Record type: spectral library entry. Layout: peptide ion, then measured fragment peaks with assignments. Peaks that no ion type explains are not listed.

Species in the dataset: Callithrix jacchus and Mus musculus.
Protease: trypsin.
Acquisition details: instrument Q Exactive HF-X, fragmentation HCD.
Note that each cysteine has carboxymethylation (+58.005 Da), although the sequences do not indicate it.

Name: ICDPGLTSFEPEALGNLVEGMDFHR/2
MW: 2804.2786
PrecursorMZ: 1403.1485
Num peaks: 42
268.165 12 int(PGL)
270.108 5 int(DPG)
298.139 4 int(PEA)
312.177 7 y(2)
369.212 13 int(PGLT)
390.132 6 b(3)
456.244 4 int(NLVE)
459.245 30 y(3)
544.205 12 b(5)
574.272 10 y(4)
603.312 4 int(PGLTSF)
629.297 3 a(6)
657.289 21 b(6)
705.311 3 y(5)
740.326 6 b(7)-H2O
758.337 15 b(7)
762.333 32 y(6)
827.356 4 b(8)-H2O
842.907 6 y(15)(2+)
845.364 6 b(8)
873.365 4 y(7)-H2O
891.375 25 y(7)
974.426 6 b(9)-H2O
990.442 16 y(8)
992.438 9 b(9)
1075.006 3 y(19)(2+)
1121.479 15 b(10)
1208.583 41 y(22)(2+)
1217.571 8 y(10)
1274.592 39 y(11)
1387.676 18 y(12)
1394.634 4 precursor-NH3(2+)
1458.714 17 y(13)
1587.757 4 y(14)
1666.796 4 y(15)-H2O
1667.787 7 y(15)-NH3
1684.806 100 y(15)
1795.845 5 y(16)-H2O
1813.858 22 y(16)
1960.924 12 y(17)
2047.953 16 y(18)
2149.004 13 y(19)
Confidence: secure, 99%